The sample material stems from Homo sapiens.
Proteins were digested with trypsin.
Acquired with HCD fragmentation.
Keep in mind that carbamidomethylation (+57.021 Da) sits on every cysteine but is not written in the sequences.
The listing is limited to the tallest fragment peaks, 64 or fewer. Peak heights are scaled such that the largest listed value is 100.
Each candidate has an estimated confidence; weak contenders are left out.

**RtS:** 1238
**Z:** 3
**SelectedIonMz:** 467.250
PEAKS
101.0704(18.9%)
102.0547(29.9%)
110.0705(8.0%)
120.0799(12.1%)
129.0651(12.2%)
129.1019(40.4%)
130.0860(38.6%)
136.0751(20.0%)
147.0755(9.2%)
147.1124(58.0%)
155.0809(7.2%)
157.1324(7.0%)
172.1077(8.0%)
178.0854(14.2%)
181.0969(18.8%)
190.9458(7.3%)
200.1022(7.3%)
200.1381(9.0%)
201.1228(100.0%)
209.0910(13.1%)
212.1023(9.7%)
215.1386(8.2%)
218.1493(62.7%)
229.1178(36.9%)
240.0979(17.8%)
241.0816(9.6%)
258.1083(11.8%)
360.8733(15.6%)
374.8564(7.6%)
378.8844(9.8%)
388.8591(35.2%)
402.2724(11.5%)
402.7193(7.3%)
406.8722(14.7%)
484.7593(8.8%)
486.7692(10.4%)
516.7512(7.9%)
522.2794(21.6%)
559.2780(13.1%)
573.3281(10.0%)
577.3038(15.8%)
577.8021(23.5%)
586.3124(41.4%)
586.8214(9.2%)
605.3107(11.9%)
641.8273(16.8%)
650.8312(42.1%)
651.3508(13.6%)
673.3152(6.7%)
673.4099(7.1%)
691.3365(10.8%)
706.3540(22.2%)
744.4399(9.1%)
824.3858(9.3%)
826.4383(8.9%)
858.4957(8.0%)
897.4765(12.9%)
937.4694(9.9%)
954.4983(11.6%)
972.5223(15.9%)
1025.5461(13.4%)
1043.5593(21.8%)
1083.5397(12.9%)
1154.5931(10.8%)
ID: VEQANNARDALAK - very high, 99%
Mods: none
Source protein: Unconventional myosin-VI (MYO6, Q9UM54)
Protein positions: 413-425
Taxon: Homo sapiens
Neutral mass: 1398.728 Da
Residues the ladder does not order: R8-D9, A10-L11
Peak identities:
201.12,a2
218.15,y2
147.11,y1
650.83,y12 2+
586.31,y11 2+
129.10,y1-H2O
130.09,y1-NH3
229.12,b2
102.05,immonium E
577.80,y11-NH3 2+
1043.56,y10
522.28,y10 2+
101.07,immonium Q
240.10,internal-EQ-H2O
641.83,y12-H2O 2+
972.52,y9
577.30,y11-H2O 2+
1025.55,y10-H2O
258.11,internal-EQ
954.50,y9-H2O
402.27,y4
1154.59,y11-NH3
486.77,y9 2+
744.44,y7
200.14,y2-H2O
858.50,y8
172.11,internal-QA-CO
200.10,internal-QA
673.41,y6